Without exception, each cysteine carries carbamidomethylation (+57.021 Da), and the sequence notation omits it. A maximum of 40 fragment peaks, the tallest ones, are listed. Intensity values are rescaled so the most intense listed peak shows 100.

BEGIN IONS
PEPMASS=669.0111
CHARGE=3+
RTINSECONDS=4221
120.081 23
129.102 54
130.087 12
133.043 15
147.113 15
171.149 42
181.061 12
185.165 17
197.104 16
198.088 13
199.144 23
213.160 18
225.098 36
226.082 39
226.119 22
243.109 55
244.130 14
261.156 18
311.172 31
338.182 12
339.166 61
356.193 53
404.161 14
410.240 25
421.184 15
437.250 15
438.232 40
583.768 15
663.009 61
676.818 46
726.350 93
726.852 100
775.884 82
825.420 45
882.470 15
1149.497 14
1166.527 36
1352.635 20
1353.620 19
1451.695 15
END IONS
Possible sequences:
1. QNLVVVSVPRDETFCNK, probability 99%
PTMs: only the fixed ones | Error: +0.8 ppm | Bond coverage: 9 of 16 | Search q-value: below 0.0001 | Neutral mass: 2004.011 Da
Labelled peaks: y1 147.113 | y2 261.156 | y3 421.184 | y9 1166.527 | y9^2 583.768 | y11 1352.635 | y11^2 676.818 | y12 1451.695 | y12^2 726.350 | y13^2 775.884 | y14^2 825.420 | b2 243.109 | b3 356.193 | y1-H2O 129.102 | y1-NH3 130.087 | y2-NH3 244.130 | y3-NH3 404.161 | y9-NH3 1149.497 | b2-H2O 225.098 | b2-NH3 226.082 | b3-H2O 338.182 | b3-NH3 339.166 | b4-H2O 437.250 | b4-NH3 438.232 | prec-H2O^3 663.009 | internal VV-CO 171.149 | internal LV-CO 185.165 | internal VV 199.144 | internal LV 213.160 | imm(F) 120.081 | imm(C(cam)) 133.043 | y12^2 isotope 726.852

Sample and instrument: Peptides were produced with trypsin as the protease. Which instrument and fragmentation? Orbitrap Exploris 480 and HCD.